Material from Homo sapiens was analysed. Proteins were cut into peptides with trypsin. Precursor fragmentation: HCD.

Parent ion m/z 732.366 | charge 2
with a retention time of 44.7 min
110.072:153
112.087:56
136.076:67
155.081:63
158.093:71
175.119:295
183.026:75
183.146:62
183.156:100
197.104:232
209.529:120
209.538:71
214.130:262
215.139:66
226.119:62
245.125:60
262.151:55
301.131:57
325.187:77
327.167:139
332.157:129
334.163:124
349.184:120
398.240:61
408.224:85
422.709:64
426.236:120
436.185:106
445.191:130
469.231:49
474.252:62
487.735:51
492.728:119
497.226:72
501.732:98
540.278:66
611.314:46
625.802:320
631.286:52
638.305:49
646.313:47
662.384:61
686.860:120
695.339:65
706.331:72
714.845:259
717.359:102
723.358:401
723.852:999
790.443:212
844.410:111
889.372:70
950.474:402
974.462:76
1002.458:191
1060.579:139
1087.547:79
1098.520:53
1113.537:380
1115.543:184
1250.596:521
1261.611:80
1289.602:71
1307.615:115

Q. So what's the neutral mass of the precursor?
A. Neutral mass = 2 × (m/z − 1.00728) = 1462.717 Da.

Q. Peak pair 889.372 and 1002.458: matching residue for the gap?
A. Gap: 113.086 | Match: leucine or isoleucine (L/I) | Residue mass: 113.084

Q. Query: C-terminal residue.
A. R, that is, arginine.

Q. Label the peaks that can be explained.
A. 175.119 [y1+], 262.151 [y2+], 349.184 [y3+], 662.384 [y6+], 790.443 [y8+], 950.474 [y9+], 1113.537 [y10+], 1250.596 [y11+], 625.802 [y11++], 214.130 [b2+], 889.372 [b8+], 445.191 [b8++], 1002.458 [b9+], 501.732 [b9++], 1115.543 [b10+], 1289.602 [b12+], 158.093 [y1-NH3+], 245.125 [y2-NH3+], 332.157 [y3-NH3+], 695.339 [y12-NH3++], 197.104 [b2-NH3+], 334.163 [b3-NH3+], 497.226 [b4-NH3+], 436.185 [b8-H2O++], 492.728 [b9-H2O++], 1098.520 [b10-NH3+], 974.462 [a9+], 1087.547 [a10+], 1261.611 [a12+], 723.358 [precursor-H2O++], 723.852 [precursor-NH3++], 301.131 [int HY], 110.072 [immonium H], 112.087 [immonium R-NH3], 136.076 [immonium Y]

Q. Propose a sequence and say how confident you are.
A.
1. GRHYC[Carbamidomethyl]GASLISSR (0.99)

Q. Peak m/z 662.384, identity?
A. m/z 662.384: y6+, the last 6 residues (SLISSR), charge 1+.

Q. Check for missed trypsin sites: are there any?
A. The count is 1, after R2.

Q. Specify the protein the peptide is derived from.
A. Transmembrane protease serine 11B (TMPRSS11B, Q86T26), residues 206 to 218.

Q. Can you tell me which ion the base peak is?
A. Assignment for m/z 723.852: precursor-NH3++, i.e. the whole peptide after loss of ammonia.